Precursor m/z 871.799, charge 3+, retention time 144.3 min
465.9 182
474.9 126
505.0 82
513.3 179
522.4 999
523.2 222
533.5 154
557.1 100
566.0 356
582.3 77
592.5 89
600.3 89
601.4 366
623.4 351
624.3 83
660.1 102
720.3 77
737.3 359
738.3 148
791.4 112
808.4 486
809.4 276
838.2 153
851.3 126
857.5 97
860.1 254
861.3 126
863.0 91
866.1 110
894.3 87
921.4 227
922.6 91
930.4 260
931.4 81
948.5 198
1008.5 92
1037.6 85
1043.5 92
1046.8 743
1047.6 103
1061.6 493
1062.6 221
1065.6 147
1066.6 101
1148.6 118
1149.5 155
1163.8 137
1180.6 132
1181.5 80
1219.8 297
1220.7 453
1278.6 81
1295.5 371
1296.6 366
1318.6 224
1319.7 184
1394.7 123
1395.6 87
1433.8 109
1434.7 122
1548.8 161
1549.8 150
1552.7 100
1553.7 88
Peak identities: 522.4 y4+ | 623.4 y5+ | 737.3 y6+ | 808.4 y7+ | 921.4 y8+ | 1008.5 y9+ | 1065.6 y10+ | 533.5 y10++ | 1180.6 y11+ | 1295.5 y12+ | 1394.7 y13+ | 1552.7 y15+ | 513.3 b3+ | 600.3 b4+ | 948.5 b7+ | 1061.6 b8+ | 1148.6 b9+ | 1318.6 b11+ | 660.1 b11++ | 1433.8 b12+ | 1548.8 b13+ | 1046.8 b19++ | 1163.8 b21++ | 720.3 y6-NH3+ | 791.4 y7-NH3+ | 1278.6 y12-NH3+ | 1043.5 b8-H2O+ | 1037.6 b19-H2O++ | 523.2 y4+ M+1 | 624.3 y5+ M+1 | 738.3 y6+ M+1 | 809.4 y7+ M+1 | 1062.6 b8+ M+1 | 1066.6 y10+ M+1 | 1181.5 y11+ M+1 | 1296.6 y12+ M+1 | 1319.7 b11+ M+1 | 1395.6 y13+ M+1 | 1434.7 b12+ M+1 | 1549.8 b13+ M+1 | 1553.7 y15+ M+1
Candidates:
1. [TMT6plex]-LGLSFNSISAVDN[Deamidated]GSLANTPHLR	0.99
PTMs: a TMT 6/10/11-plex tag on the N-terminus and deamidation on N13; Chemical formula: C111[13C]4H186N31[15N]O37; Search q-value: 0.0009; Species: Homo sapiens

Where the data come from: The sample is from Homo sapiens. Proteins were digested with trypsin. The instrument was Orbitrap Fusion, and the fragmentation method was CID. MS2 resolution: low (0.5 m/z tolerance).